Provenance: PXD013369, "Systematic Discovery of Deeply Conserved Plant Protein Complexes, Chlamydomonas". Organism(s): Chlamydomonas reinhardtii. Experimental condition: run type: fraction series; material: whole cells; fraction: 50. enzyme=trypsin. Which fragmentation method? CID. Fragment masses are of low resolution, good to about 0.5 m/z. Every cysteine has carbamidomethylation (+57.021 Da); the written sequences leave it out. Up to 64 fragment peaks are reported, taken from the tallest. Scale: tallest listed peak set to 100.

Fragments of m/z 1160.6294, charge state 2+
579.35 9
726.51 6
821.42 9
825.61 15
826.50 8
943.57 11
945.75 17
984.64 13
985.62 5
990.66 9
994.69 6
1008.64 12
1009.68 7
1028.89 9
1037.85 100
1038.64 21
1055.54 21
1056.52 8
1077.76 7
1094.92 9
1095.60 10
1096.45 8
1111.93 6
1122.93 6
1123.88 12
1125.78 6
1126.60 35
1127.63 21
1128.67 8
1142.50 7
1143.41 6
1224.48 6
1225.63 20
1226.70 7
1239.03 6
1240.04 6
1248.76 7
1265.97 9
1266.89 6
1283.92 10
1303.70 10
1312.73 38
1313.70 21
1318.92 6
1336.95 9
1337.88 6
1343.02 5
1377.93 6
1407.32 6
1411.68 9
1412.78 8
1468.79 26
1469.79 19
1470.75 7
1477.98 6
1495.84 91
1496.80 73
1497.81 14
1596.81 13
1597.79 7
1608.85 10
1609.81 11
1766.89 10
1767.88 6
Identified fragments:
943.57	y9
1283.92	y12
1495.84	y14
1608.85	y15
945.75	y18++
1037.85	y20++
825.61	b8
1377.93	b13
1477.98	y14-H2O
826.50	b8 isotope
1496.80	y14 isotope
1609.81	y15 isotope
Best hit: FVPSPLAIPDQLVGNLSGPGWR
Est. probability: 60%
Lower-ranked matches: -